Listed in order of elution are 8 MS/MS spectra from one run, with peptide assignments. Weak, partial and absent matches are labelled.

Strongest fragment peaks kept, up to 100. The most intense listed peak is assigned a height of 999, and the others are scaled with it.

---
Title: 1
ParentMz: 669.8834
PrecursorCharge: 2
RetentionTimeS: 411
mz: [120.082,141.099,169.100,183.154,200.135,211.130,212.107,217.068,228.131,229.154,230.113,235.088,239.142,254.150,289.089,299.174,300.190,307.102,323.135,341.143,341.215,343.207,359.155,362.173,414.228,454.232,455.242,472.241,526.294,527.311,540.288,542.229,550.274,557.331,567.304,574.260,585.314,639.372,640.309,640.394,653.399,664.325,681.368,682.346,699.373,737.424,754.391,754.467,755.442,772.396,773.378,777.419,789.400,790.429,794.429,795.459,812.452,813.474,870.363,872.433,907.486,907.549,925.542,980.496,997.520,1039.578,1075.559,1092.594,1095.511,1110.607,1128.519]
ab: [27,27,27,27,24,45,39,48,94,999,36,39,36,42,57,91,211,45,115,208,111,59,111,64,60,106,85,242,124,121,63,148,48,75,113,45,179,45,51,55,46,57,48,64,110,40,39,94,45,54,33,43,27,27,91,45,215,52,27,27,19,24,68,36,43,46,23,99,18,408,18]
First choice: ETQLINIINAPL
Conf.: 0.99
PTMs: none; Molecular formula: C60H103N15O19; Neutral mass: 1337.752 Da
Annotated peaks: [(229.154, "y2"), (230.113, "int(TQ)"), (300.190, "y3"), (341.143, "b3-H2O"), (341.215, "int(LIN)"), (359.155, "b3"), (414.228, "y4"), (454.232, "b4-H2O"), (472.241, "b4"), (527.311, "y5"), (557.331, "a5"), (567.304, "b5-H2O"), (585.314, "b5"), (640.394, "y6"), (681.368, "b6-H2O"), (682.346, "b6-NH3"), (699.373, "b6"), (737.424, "y7-NH3"), (794.429, "b7-H2O"), (812.452, "b7"), (925.542, "b8"), (1039.578, "b9"), (1092.594, "b10-H2O"), (1110.607, "b10")]

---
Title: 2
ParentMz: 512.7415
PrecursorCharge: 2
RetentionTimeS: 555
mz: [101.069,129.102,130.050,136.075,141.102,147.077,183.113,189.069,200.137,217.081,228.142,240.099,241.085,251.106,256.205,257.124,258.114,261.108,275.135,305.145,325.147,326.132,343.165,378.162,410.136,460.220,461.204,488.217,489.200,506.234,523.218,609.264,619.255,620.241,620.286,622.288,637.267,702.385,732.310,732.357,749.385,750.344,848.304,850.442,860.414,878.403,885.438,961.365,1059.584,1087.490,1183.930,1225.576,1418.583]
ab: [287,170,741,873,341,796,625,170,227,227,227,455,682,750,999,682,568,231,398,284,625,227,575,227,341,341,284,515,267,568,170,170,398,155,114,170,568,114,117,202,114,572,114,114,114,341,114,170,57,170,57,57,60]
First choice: QVDYMIQQ
Conf.: 0.99
PTMs: none; Molecular formula: C44H69N11O15S; Neutral mass: 1023.468 Da
Annotated peaks: [(101.069, "a1"), (130.050, "y1-NH3"), (136.075, "immonium Y"), (147.077, "y1"), (200.137, "a2"), (257.124, "y2-H2O"), (275.135, "y2"), (325.147, "b3-H2O"), (326.132, "b3-NH3"), (343.165, "b3"), (410.136, "int(DYM)"), (488.217, "b4-H2O"), (489.200, "b4-NH3"), (506.234, "b4"), (619.255, "b5-H2O"), (620.241, "b5-NH3"), (637.267, "b5"), (750.344, "b6"), (860.414, "b7-H2O"), (878.403, "b7")]

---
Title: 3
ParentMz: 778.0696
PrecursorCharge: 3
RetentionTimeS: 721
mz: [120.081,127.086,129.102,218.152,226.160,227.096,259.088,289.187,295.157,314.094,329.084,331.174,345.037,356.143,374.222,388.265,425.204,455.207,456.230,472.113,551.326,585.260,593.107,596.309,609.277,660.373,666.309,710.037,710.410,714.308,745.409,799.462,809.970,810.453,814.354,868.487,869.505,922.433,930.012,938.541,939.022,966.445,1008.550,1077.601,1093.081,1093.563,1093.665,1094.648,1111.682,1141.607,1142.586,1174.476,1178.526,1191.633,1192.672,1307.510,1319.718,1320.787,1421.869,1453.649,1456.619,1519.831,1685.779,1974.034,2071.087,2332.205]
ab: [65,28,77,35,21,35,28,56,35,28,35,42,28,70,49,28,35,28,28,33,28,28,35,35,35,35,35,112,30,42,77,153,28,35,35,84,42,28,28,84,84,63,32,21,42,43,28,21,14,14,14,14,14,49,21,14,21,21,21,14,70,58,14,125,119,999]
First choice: FGGPPEEVTVKPKS[+79.9663]PQSVVAAK
Conf.: 0.99
PTMs: phosphorylation on S14; Molecular formula: C102H167N26O34P; Neutral mass: 2331.187 Da
Annotated peaks: [(120.081, "immonium F"), (129.102, "y1-H2O"), (218.152, "y2"), (289.187, "y3"), (456.230, "b5"), (585.260, "b6"), (596.309, "y11++"), (714.308, "b7"), (745.409, "parent-H3PO4+++"), (799.462, "y8"), (868.487, "y9-H3PO4"), (938.541, "y18-H3PO4++"), (1093.081, "y21++"), (1093.563, "b21++"), (1141.607, "b11"), (1191.633, "y11"), (1319.718, "y12"), (1320.787, "y13-H3PO4"), (1421.869, "y14-H3PO4"), (1519.831, "y14"), (1974.034, "y18"), (2071.087, "y19"), (2332.205, "parent")]

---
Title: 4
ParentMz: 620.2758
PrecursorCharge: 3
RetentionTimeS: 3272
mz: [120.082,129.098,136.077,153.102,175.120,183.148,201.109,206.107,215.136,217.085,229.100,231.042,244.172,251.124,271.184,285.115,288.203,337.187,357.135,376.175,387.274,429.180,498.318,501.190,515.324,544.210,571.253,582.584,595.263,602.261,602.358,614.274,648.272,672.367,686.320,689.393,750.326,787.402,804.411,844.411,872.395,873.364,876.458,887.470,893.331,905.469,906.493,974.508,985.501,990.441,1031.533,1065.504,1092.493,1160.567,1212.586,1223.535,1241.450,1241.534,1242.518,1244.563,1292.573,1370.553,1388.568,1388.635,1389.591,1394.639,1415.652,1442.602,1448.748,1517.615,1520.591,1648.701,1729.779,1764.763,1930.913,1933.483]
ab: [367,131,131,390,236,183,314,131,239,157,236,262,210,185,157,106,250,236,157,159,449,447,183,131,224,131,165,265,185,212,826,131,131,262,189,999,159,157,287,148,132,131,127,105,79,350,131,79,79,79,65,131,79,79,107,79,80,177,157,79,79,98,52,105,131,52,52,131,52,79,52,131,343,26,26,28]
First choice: LPMFGC[+305.0682]TDSSQVLR
Conf.: 0.80
Neutral mass: 1857.806 Da
Annotated peaks: [(120.082, "immonium F"), (175.120, "y1"), (183.148, "a2"), (229.100, "int(PM)"), (288.203, "y2"), (387.274, "y3"), (515.324, "y4"), (602.358, "y5"), (614.274, "parent-H2O+++"), (648.272, "y9-H2O++"), (672.367, "y6-NH3"), (689.393, "y6"), (750.326, "y11-H2O++"), (787.402, "y7-NH3"), (804.411, "y7"), (873.364, "y13++"), (887.470, "y8-H2O"), (905.469, "y8"), (1370.553, "y10"), (1517.615, "y11"), (1648.701, "y12")]

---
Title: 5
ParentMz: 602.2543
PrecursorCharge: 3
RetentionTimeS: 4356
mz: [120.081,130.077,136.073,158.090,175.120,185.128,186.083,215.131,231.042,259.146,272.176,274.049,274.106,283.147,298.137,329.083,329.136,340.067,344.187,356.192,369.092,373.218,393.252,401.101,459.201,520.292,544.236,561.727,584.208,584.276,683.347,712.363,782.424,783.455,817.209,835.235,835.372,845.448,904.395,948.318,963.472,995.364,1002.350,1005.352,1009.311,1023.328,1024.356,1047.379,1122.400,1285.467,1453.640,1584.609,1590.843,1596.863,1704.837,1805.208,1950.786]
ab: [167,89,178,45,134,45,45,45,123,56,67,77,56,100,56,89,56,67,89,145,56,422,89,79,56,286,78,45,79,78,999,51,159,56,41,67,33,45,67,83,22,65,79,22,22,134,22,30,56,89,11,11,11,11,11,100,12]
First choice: DGC[+305.0682]VDDLVYFPTR
Conf.: 0.35
Neutral mass: 1803.741 Da
Annotated peaks: [(120.081, "immonium F"), (136.073, "immonium Y"), (158.090, "y1-NH3"), (175.120, "y1"), (356.192, "y3-NH3"), (373.218, "y3"), (520.292, "y4"), (683.347, "y5"), (782.424, "y6"), (1023.328, "b7"), (1122.400, "b8"), (1285.467, "b9")]

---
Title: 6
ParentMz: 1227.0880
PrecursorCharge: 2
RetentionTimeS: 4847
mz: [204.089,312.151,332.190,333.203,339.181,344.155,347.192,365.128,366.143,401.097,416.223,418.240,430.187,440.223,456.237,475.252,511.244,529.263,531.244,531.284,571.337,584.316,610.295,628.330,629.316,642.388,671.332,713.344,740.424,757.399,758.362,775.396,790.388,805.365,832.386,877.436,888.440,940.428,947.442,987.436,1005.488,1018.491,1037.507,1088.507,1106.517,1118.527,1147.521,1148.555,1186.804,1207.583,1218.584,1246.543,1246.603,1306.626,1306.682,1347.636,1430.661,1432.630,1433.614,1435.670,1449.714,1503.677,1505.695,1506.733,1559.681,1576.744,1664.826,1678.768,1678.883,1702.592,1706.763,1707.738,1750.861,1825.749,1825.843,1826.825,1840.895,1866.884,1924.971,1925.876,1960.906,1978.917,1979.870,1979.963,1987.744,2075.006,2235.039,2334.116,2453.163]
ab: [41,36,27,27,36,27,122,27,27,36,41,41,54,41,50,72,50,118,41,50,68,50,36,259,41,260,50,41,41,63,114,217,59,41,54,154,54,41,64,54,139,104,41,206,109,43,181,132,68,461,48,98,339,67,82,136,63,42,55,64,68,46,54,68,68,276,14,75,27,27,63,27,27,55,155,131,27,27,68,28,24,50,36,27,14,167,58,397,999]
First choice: ATEQVVFGDAEVTTGASSDLQQVT
Conf.: 0.99
PTMs: none; Molecular formula: C103H165N27O42; Neutral mass: 2452.161 Da
Annotated peaks: [(347.192, "y3"), (430.187, "b4"), (475.252, "y4"), (511.244, "b5-H2O"), (529.263, "b5"), (628.330, "b6"), (757.399, "b7-H2O"), (758.362, "b7-NH3"), (775.396, "b7"), (790.388, "y7"), (877.436, "y8"), (947.442, "b9"), (1005.488, "y10"), (1018.491, "b10"), (1088.507, "y11-H2O"), (1106.517, "y11"), (1147.521, "b11"), (1207.583, "y12"), (1218.584, "parent-NH3++"), (1246.603, "b12"), (1306.626, "y13"), (1347.636, "b13"), (1430.661, "b14-H2O"), (1435.670, "y14"), (1505.695, "b15"), (1506.733, "y15"), (1576.744, "b16"), (1678.768, "y17"), (1825.843, "y18"), (1960.906, "b20-H2O"), (1978.917, "b20"), (2235.039, "b22"), (2334.116, "b23"), (2453.163, "parent")]

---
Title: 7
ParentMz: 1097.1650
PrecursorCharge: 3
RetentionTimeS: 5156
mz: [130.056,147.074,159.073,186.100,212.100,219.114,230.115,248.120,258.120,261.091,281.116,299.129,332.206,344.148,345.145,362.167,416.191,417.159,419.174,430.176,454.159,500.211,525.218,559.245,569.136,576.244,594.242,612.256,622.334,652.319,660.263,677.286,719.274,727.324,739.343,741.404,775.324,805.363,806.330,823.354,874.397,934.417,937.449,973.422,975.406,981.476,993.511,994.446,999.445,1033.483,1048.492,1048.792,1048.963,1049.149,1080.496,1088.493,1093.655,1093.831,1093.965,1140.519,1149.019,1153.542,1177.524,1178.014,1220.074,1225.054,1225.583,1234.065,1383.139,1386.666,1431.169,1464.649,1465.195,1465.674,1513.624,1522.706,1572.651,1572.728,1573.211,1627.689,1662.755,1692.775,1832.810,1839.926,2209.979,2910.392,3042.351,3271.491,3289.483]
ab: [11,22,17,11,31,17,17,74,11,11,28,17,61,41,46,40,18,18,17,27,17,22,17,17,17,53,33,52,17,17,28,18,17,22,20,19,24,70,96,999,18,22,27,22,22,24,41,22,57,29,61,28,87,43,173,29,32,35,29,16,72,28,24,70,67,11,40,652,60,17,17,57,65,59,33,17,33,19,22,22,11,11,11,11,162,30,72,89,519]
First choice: ESATEQEVHAAAM[+15.9949]AANAHNFISGLPNSYNTQ
Conf.: 0.95
PTMs: oxidation on M13; Molecular formula: C138H209N41O51S; Neutral mass: 3288.473 Da
Annotated peaks: [(147.074, "y1"), (212.100, "int(PN)"), (230.115, "y2-H2O"), (248.120, "y2"), (345.145, "y3-NH3"), (362.167, "y3"), (594.242, "y5-H2O"), (612.256, "y5"), (677.286, "b13-H2O++"), (775.324, "b7"), (805.363, "y7-H2O"), (806.330, "y7-NH3"), (823.354, "y7"), (975.406, "b19++"), (1033.483, "y19++"), (1048.963, "b20++"), (1080.496, "y10"), (1140.519, "b22-NH3++"), (1149.019, "b22++"), (1177.524, "b23++"), (1225.054, "b24-H2O++"), (1234.065, "b24++"), (1383.139, "b27++"), (1386.666, "y26++"), (1464.649, "b28++"), (1627.689, "b16"), (1662.755, "y15"), (2209.979, "b21"), (3042.351, "b29"), (3289.483, "parent")]

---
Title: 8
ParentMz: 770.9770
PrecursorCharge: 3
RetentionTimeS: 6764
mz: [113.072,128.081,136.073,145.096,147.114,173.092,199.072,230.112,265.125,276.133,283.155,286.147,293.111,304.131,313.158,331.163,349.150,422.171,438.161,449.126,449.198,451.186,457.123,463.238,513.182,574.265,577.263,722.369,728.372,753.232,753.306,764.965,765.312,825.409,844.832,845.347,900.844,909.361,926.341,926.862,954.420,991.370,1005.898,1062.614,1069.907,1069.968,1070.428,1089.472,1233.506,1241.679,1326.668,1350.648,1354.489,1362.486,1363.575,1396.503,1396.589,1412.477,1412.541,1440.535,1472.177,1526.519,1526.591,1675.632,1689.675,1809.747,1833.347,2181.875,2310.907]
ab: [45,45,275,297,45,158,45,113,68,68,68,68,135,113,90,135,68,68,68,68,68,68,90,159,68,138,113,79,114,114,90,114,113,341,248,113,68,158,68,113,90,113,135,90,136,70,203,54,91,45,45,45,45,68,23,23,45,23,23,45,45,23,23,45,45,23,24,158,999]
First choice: TAGTYEYYC[+305.0682]EPHQGAGMK
Conf.: 0.35
Neutral mass: 2309.909 Da
Annotated peaks: [(136.073, "immonium Y"), (145.096, "a2"), (147.114, "y1"), (173.092, "b2"), (230.112, "b3"), (331.163, "b4"), (451.186, "int(GTYE)"), (463.238, "y5"), (574.265, "y6-NH3"), (764.965, "parent-H2O+++"), (765.312, "parent-NH3+++"), (825.409, "y8"), (844.832, "y12++"), (900.844, "y13-NH3++"), (909.361, "y13++"), (1069.907, "y16++"), (2310.907, "parent")]

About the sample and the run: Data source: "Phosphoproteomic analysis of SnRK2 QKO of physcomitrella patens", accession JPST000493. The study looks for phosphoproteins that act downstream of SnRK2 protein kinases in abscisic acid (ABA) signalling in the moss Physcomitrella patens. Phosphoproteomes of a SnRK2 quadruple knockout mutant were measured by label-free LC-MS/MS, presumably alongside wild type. Experimental condition: organism: Physcomitrella patens. Peptides were produced with trypsin as the protease. Acquisition was done on TripleTOF 5600.